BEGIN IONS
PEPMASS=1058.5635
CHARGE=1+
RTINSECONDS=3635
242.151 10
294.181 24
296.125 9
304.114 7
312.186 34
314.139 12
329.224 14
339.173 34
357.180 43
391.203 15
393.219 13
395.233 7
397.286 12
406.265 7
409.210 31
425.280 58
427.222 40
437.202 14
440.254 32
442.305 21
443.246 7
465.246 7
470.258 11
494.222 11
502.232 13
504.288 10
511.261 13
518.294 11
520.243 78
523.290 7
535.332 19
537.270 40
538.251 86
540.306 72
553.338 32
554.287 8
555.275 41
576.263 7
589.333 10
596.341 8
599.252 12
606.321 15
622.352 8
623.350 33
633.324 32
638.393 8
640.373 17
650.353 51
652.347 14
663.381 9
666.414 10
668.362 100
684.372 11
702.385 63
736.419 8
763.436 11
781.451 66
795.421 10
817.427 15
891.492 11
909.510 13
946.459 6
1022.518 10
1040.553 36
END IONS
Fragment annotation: 391.203 = y3, 504.288 = y4, 702.385 = y6, 817.427 = y7, 242.151 = b2, 357.180 = b3, 555.275 = b5, 668.362 = b6, 781.451 = b7, 909.510 = b8, 684.372 = y6-H2O, 437.202 = b4-NH3, 537.270 = b5-H2O, 538.251 = b5-NH3, 650.353 = b6-H2O, 763.436 = b7-H2O, 891.492 = b8-H2O, 640.373 = a6, 1040.553 = precursor-H2O, 296.125 = int DPT-H2O, 314.139 = int DPT, 425.280 = int PTLL, 427.222 = int LDPT, 553.338 = int PTLLQ
Possible sequences:
1. QLDPTLLQM 0.99
Chemical formula: C46H79N11O15S | Mass error: +8.0 ppm | Share of listed intensity explained: 54% | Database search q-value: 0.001 | Species: Homo sapiens

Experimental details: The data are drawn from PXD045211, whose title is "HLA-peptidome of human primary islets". Sample source (organism): Homo sapiens. Sample details: material: pancreatic islets; clinical group: non-diabetic donor; treatment: none (untreated); extract: HLA class I-bound peptides (W6/32 immunoprecipitation). The samples were not digested with a protease. MS used: timsTOF SCP.